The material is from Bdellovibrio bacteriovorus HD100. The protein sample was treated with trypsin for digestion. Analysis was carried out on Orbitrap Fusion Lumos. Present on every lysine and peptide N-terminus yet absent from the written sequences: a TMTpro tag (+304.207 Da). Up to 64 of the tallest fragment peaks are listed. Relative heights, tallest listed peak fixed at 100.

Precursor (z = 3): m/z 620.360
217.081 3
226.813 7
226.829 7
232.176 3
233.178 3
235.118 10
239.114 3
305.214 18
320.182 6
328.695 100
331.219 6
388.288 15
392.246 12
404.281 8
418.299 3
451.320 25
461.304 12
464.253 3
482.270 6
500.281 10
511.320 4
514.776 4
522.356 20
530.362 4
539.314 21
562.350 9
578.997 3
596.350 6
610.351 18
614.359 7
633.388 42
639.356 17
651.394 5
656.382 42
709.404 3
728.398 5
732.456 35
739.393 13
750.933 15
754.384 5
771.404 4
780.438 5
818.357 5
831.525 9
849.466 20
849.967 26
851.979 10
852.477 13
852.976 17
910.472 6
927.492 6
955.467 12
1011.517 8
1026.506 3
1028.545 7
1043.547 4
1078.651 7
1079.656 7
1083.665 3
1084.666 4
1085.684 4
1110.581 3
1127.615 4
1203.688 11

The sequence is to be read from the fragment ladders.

The uncharged mass of the precursor at m/z 620.360 (3+) is 1858.058 Da.

y ions: C-terminus first, starting mass water plus a proton (19.018):
y2 331.219: +312.201 = a gap consistent with R + R
y ion 656.382: +325.163 = a gap, left open
y ion 771.404: +115.022 = D
y ion 927.492: +156.088 = a gap that could be R, or G + V
y ion 1028.545: +101.053 = T
y ion 1127.615: +99.070 = V
MH+ - last y ion: 731.45 = a gap, left open

b series from the N-terminal end, starting value H+ (1.007):
b1 404.281: +403.274 = V with the terminal +304.21
b2 461.304: +57.023 = G
b3 562.350: +101.046 = T
b4 633.388: +71.038 = A
b5 732.456: +99.068 = V
b6 831.525: +99.069 = V
b ion 1203.688: +372.163 = a gap consistent with W + W

These steps get as far as VGTAVVT[156.088 Da]D[325.163 Da][312.201 Da], leaving the gaps open.

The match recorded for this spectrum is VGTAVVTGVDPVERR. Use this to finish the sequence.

GV weighs 156.090, for the gap of 156.088.
PVE weighs 325.164, for the gap of 325.163.
RR weighs 312.202, for the gap of 312.201.
Calculated mass 1858.060 Da; observed 1858.058 Da.

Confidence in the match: confident
Ion assignments: {"y5^2": 328.695, "b4": 633.388, "y5": 656.382, "b5": 732.456, "tag ion": 305.214, "y5-17": 639.356, "b2": 461.304, "b10": 1203.688, "b3": 562.350, "b6": 831.525, "b1": 404.281, "y9-17": 1011.517, "precursor-18^3": 614.359, "y9": 1028.545, "y5-17^2": 320.182, "y2": 331.219, "y8-17": 910.472, "int(PVER)": 482.270, "y8": 927.492, "y14^2": 728.398, "y6-17": 754.384, "y9^2": 514.776, "y6": 771.404, "y10": 1127.615, "y10-17": 1110.581, "y8^2": 464.253}
Likely co-fragmented peptide: SFAESEIKPHVTHMDEEAK [z=5] - y1 451.320, y2 522.356, b2 539.314, b3 610.351, y3 651.394, b4 739.393, y4 780.438, b6 955.467, y6 1026.506